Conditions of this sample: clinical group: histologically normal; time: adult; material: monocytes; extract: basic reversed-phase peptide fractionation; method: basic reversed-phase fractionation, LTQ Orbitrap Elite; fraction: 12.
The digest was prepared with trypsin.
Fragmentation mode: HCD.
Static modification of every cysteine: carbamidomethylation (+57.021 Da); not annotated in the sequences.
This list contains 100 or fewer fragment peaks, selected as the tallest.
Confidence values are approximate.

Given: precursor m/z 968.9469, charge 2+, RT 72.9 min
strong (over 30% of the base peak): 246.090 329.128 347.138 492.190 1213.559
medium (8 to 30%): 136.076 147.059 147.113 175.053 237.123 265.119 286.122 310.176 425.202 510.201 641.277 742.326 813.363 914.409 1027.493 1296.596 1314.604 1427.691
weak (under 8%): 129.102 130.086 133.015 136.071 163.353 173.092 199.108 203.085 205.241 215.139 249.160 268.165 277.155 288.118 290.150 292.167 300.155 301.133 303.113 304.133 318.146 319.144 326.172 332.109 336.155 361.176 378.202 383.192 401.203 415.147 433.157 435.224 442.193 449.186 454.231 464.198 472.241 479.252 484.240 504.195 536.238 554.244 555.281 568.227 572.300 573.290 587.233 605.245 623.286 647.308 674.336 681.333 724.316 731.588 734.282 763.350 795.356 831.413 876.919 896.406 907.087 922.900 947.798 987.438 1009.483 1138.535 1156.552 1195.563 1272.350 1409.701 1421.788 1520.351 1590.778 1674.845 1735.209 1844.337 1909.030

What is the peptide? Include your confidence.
{"[Carbamyl]-MATYLTGELTATSEDYK": 0.99}

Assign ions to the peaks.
{"y1": 147.113, "y2": 310.176, "y3": 425.202, "y4": 554.244, "y5": 641.277, "y6": 742.326, "y7": 813.363, "y8": 914.409, "y9": 1027.493, "y11": 1213.559, "y12": 1314.604, "y13": 1427.691, "b1": 175.053, "b2": 246.090, "b3": 347.138, "b4": 510.201, "b5": 623.286, "b11": 1195.563, "y1-18": 129.102, "y1-17": 130.086, "y2-18": 292.167, "y4-18": 536.238, "y6-18": 724.316, "y7-18": 795.356, "y8-18": 896.406, "y9-18": 1009.483, "y10-18": 1138.535, "b3-18": 329.128, "b4-18": 492.190, "b7-18": 763.350, "a1": 147.059, "a3": 319.144, "internal AT": 173.092, "internal LT": 215.139, "internal TY-28": 237.123, "internal YL-28": 249.160, "internal TY": 265.119, "internal YL": 277.155, "internal TGE": 288.118, "internal GEL": 300.155, "internal ATY-18": 318.146, "internal SED": 332.109, "internal ATY": 336.155, "internal TYL": 378.202, "internal LTGE": 401.203, "internal TSED": 433.157, "internal YLTG": 435.224, "internal TYLT": 479.252, "imm. Y": 136.076}

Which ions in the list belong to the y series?
y1, y2, y3, y4, y5, y6, y7, y8, y9, y11, y12 and y13.

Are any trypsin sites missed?
Missed sites: 0.